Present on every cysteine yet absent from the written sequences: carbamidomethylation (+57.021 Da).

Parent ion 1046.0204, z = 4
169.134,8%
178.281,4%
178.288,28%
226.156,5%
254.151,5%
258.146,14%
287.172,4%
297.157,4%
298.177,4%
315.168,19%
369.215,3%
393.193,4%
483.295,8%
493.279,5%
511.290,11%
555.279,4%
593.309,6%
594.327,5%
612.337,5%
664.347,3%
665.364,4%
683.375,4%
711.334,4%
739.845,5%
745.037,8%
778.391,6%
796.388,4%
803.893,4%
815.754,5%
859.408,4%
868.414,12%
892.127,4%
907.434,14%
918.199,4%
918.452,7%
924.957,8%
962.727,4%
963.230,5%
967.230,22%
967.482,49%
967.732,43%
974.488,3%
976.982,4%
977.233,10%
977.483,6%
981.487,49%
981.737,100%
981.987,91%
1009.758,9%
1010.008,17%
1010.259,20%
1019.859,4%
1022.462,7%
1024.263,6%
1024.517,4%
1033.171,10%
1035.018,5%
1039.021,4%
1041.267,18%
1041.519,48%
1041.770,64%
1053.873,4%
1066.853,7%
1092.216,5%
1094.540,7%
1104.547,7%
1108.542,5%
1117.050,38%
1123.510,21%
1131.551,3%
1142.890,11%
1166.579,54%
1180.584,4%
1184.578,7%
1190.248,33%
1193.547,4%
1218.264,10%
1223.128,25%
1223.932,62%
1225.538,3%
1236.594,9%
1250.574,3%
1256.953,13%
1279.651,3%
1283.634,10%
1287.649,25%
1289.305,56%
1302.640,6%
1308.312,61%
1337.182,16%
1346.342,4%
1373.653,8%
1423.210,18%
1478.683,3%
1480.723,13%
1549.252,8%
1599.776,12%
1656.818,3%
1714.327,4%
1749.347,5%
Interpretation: RTFTTM(ox)LNDLGVDPHVVEQLTGHQMPGMQRVYNHSR (60%)
Assignments:
1184.578: y20++
1302.640: y22++
1714.327: y30++
981.487: b8+
1480.723: b13+
907.434: b16++
1041.519: b28+++
1041.770: prec-NH3++++

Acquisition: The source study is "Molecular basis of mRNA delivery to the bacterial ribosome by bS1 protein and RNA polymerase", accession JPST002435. Biological source: Escherichia coli. The enzyme used for digestion was trypsin. Which instrument and fragmentation? Orbitrap Fusion Lumos and HCD.